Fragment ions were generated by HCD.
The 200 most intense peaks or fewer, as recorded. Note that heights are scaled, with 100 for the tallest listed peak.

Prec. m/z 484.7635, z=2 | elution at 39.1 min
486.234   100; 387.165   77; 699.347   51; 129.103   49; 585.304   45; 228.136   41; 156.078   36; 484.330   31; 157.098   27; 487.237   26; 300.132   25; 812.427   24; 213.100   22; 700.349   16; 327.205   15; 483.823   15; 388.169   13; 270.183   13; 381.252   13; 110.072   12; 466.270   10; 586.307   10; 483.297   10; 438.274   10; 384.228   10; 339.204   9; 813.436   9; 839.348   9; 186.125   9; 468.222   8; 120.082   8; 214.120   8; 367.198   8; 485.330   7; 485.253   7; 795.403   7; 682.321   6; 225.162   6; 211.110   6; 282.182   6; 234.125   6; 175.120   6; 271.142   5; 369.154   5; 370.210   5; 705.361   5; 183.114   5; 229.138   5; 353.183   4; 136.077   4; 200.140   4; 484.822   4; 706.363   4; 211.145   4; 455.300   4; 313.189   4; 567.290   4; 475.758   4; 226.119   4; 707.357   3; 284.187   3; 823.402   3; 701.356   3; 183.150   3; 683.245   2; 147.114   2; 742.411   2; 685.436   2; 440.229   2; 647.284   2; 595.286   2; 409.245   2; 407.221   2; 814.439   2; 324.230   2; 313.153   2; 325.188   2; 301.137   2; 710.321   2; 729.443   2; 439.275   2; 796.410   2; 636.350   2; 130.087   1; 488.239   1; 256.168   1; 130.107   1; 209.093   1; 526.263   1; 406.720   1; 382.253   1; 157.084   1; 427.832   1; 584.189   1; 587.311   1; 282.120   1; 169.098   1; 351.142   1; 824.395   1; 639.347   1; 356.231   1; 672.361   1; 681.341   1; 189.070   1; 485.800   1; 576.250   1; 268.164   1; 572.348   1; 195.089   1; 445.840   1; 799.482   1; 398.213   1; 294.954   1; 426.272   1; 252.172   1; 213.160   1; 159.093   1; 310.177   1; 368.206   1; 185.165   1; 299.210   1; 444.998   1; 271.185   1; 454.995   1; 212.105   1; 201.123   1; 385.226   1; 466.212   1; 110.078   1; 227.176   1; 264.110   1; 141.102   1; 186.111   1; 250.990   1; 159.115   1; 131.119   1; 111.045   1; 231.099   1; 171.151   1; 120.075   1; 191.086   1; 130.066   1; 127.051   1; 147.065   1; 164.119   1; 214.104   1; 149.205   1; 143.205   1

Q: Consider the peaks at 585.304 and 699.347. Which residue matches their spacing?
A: It works out to 114.043, which fits asparagine (N) (residue mass 114.043).

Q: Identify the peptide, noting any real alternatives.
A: GVLNVVSSGH [confident]

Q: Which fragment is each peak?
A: imm(H) (110.072), a2+ (129.103), a2+ isotope (130.107), y1+ (156.078), b2+ (157.098), int(VL-CO) (185.165), int(NV-CO) (186.125), y2-H2O+ (195.089), int(LN-CO) (200.140), y2+ (213.100), int(VL) (213.160), y2+ isotope (214.104), int(NV) (214.120), int(LN) (228.136), int(LN) isotope (229.138), b3-H2O+ (252.172), b3+ (270.183), b3+ isotope (271.185), y3-H2O+ (282.120), y3+ (300.132), y3+ isotope (301.137), int(NVV) (313.189), int(VLN) (327.205), a4+ (356.231), b4-NH3+ (367.198), y4-H2O+ (369.154), b4+ (384.228), y4+ (387.165), y4+ isotope (388.169), y8++ (406.720), int(VLNV) (426.272), b5-NH3+ (466.270), y5-H2O+ (468.222), parent-H2O++ (475.758), y6-H2O+ (567.290), y6+ (585.304), y6+ isotope (586.307), y6+ 2nd isotope (587.311), y7-H2O+ (681.341), y7-NH3+ (682.321), y7+ (699.347), y7+ isotope (700.349), y7+ 2nd isotope (701.356), y8-NH3+ (795.403), y8-NH3+ isotope (796.410), y8+ (812.427), y8+ isotope (813.436), y8+ 2nd isotope (814.439)